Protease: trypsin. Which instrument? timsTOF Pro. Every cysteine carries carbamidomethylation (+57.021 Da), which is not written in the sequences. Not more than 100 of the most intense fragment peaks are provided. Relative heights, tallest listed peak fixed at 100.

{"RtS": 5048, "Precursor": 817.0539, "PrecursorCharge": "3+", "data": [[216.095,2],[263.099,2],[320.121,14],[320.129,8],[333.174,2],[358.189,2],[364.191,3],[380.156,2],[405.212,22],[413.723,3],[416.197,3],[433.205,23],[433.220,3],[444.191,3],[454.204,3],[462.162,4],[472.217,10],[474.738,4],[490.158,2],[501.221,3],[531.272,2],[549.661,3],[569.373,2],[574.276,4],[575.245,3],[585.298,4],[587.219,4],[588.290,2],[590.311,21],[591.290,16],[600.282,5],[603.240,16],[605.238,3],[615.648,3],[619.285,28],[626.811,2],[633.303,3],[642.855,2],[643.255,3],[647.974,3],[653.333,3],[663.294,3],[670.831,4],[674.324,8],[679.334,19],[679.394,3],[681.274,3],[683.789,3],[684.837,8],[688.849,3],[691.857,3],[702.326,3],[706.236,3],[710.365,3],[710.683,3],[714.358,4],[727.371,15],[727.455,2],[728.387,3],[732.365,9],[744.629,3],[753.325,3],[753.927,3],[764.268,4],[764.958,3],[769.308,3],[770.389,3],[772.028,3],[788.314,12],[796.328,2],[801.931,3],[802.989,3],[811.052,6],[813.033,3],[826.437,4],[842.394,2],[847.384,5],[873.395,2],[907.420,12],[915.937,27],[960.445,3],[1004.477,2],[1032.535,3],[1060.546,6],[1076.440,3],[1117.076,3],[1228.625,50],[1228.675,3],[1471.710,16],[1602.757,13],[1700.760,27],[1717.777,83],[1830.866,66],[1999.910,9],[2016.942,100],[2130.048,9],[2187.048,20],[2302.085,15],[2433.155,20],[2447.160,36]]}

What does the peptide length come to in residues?
Residue count: 22.

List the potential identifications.
- FDGLWIDMNEPASFVHGTVGEK | 99%

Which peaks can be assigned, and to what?
y3: 333.17
y6: 590.31
y7: 727.37
y7^2: 364.19
y8: 826.44
y8^2: 413.72
y10: 1060.55
y12: 1228.63
y13^2: 679.33
y14: 1471.71
y15: 1602.76
y16: 1717.78
y17: 1830.87
y17^2: 915.94
y18: 2016.94
y19: 2130.05
y19^3: 710.68
y20: 2187.05
y21: 2302.09
b2: 263.10
b3: 320.12
b4: 433.21
b5: 619.29
b6: 732.37
b7: 847.38
y8-NH3^2: 405.21
y13-NH3^2: 670.83
y16-NH3: 1700.76
y17-NH3^2: 907.42
b6-H2O: 714.36
b18-H2O: 1999.91
a5: 591.29
precursor-H2O^3: 811.05
DGLW internal: 472.22
DMNE internal: 490.16